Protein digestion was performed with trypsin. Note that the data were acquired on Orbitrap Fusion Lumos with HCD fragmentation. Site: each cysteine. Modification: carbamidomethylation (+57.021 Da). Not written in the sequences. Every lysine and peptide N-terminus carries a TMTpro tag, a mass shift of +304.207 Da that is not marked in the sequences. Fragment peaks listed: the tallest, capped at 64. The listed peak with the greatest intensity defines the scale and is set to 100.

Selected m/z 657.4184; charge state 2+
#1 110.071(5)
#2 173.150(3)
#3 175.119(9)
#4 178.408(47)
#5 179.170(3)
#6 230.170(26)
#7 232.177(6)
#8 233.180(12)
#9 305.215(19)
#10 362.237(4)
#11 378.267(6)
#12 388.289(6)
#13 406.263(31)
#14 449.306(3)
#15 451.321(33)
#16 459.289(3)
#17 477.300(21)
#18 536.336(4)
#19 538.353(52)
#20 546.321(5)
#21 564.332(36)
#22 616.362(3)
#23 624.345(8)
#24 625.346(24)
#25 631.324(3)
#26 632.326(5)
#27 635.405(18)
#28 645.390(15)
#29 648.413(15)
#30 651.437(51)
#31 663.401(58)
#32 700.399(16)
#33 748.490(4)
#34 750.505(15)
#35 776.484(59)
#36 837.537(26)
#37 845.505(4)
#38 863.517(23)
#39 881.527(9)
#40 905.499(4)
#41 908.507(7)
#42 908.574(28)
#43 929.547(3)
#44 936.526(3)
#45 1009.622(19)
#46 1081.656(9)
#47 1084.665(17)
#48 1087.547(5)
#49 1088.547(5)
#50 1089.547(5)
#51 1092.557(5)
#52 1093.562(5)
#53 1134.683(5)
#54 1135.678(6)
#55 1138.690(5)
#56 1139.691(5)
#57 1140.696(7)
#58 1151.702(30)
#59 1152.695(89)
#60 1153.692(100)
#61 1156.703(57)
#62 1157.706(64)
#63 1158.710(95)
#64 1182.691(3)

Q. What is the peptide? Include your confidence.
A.
#1 TASVLSK (prob. 99%)

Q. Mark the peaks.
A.
305.215 whole tag
378.267 a1
406.263 b1
449.306 a2
451.321 y1
459.289 b2-18
477.300 b2
536.336 a3
538.353 y2
546.321 b3-18
564.332 b3
635.405 a4
645.390 b4-18
648.413 prec-18^2
651.437 y3
663.401 b4
748.490 a5
750.505 y4
776.484 b5
837.537 y5
845.505 b6-18
863.517 b6
908.574 y6

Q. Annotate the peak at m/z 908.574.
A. The peak at m/z 908.574 belongs to y6, i.e. the last 6 residues (ASVLSK), charge 1+.

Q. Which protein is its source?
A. Ribosomal L1 domain-containing protein 1 (RSL1D1, O76021), residues 312 to 318.

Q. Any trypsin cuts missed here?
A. No missed cleavages.